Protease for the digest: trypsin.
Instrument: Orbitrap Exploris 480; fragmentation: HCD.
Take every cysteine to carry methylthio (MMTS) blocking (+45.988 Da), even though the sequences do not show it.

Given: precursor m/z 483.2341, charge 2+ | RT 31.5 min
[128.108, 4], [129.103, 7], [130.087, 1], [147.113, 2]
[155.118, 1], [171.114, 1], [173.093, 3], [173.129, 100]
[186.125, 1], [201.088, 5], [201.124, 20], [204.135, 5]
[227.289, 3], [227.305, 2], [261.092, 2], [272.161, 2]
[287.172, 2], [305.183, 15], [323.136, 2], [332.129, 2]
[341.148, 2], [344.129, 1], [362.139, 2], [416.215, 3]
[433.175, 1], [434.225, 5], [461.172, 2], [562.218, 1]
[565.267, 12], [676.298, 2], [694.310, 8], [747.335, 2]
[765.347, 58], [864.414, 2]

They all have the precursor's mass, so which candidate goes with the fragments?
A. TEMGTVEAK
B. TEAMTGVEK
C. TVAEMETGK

C

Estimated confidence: 99%
Ions assigned:
- a2, 173.129
- y7, 765.347
- b2, 201.124
- y3, 305.183
- y5, 565.267
- y6, 694.310
- y1-H2O, 129.103
- y2, 204.135
- int(AE), 201.088
- y4, 434.225
- y4-H2O, 416.215
- int(AE-CO), 173.093
- y7-H2O, 747.335
- int(EM), 261.092
- y1, 147.113
- int(AEME), 461.172
- int(AEM), 332.129
- y8, 864.414
- y6-H2O, 676.298
- y3-H2O, 287.172
- b3, 272.161
- int(MET), 362.139
- int(MET-H2O), 344.129
- y1-NH3, 130.087
- y2-H2O, 186.125
- int(VA), 171.114